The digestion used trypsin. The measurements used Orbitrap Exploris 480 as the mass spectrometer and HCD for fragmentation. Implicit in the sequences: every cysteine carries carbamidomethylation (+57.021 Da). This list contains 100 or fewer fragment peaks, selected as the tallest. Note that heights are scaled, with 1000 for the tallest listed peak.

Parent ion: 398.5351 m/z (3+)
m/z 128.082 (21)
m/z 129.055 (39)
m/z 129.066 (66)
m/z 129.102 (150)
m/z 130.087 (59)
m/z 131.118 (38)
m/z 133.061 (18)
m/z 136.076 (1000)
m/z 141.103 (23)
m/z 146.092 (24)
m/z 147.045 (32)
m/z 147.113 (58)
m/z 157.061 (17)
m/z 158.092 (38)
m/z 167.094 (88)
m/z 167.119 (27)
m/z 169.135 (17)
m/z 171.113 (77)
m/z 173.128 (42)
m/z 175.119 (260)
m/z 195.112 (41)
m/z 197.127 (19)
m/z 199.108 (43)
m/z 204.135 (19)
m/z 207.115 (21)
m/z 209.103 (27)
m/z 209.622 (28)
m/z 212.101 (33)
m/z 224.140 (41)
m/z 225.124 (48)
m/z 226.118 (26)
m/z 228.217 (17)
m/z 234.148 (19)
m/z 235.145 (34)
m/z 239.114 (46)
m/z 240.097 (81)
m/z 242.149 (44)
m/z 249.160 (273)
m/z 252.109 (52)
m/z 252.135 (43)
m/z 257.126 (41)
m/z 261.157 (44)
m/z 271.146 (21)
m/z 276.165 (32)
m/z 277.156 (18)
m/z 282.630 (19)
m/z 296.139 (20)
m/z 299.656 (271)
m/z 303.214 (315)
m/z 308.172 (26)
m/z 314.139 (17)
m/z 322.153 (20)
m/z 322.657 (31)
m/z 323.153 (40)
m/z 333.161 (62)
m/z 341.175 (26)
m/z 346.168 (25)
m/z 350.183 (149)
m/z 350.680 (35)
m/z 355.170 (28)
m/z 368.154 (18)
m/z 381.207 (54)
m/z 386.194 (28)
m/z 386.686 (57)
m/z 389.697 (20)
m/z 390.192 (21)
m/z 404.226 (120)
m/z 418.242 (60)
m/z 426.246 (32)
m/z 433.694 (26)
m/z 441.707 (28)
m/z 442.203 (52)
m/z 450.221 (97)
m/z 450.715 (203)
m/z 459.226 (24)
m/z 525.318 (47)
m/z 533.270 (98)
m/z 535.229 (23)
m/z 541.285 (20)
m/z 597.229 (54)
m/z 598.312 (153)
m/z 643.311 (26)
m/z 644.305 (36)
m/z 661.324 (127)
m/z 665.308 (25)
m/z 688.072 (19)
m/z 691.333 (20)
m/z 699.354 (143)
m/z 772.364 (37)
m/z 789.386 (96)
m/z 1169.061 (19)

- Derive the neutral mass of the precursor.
  Multiplying (m/z − 1.00728) by 3 gives a neutral mass of 1192.583 Da.

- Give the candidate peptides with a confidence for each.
  YIQQQDDKR
Match confidence: 99%

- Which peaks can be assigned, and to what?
  175.119 is y1+ +R; 303.214 is y2+ +K; 418.242 is y3+ +D; 209.622 is y3++; 789.386 is y6+ +QQD; 459.226 is y7++ +Q; 277.156 is b2+ +YI; 533.270 is b4+ +QQ; 661.324 is b5+ +Q; 158.092 is y1-NH3+; 322.657 is y5-NH3++; 772.364 is y6-NH3+; 386.194 is y6-H2O++; 386.686 is y6-NH3++; 450.221 is y7-H2O++; 450.715 is y7-NH3++; 644.305 is b5-NH3+; 249.160 is a2+; 242.149 is internal IQ; 257.126 is internal QQ; 136.076 is immonium Y